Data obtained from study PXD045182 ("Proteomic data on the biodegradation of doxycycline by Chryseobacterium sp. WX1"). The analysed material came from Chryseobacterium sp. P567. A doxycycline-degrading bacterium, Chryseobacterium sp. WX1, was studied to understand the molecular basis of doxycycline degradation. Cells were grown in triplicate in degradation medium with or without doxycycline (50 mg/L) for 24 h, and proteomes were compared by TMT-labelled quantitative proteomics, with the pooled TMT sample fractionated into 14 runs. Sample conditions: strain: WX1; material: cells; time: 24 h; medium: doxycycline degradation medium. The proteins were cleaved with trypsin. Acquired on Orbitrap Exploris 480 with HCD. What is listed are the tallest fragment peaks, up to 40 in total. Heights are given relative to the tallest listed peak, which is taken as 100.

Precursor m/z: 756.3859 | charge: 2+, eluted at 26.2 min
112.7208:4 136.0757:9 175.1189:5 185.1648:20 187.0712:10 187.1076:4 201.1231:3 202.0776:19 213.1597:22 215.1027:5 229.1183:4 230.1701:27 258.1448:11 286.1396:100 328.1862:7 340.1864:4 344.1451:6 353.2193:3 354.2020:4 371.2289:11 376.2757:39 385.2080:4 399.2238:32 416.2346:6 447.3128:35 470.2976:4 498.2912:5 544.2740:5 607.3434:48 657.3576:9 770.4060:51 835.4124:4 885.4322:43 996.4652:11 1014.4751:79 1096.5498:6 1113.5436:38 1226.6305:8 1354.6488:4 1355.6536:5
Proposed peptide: ADVLVEDYC[+57.0215]AK[+229.1629]
Match probability: 0.99
Modified residues: carbamidomethylation on C9 and a TMT 6/10/11-plex tag on K11 | Error: +2.1 ppm | Share of listed intensity explained: 88% | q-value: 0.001 | Observed mass: 1510.757 Da | Stretches of unproven order: A1-D2
Fragment ions: 286.1396 -> b3; 1014.4751 -> y6; 770.4060 -> y4; 607.3434 -> y3; 885.4322 -> y5; 376.2757 -> y1; 1113.5436 -> y7; 447.3128 -> y2; 399.2238 -> b4; 230.1701 -> cleaved tag; 213.1597 -> internal-VL; 185.1648 -> internal-VL-CO; 996.4652 -> y6-H2O; 258.1448 -> a3; 371.2289 -> a4; 187.0712 -> b2; 136.0757 -> imm(Y); 1226.6305 -> y8; 328.1862 -> internal-DVL; 344.1451 -> internal-VED; 215.1027 -> internal-DV; 498.2912 -> b5; 470.2976 -> a5; 229.1183 -> internal-VE; 187.1076 -> internal-DV-CO; 201.1231 -> internal-VE-CO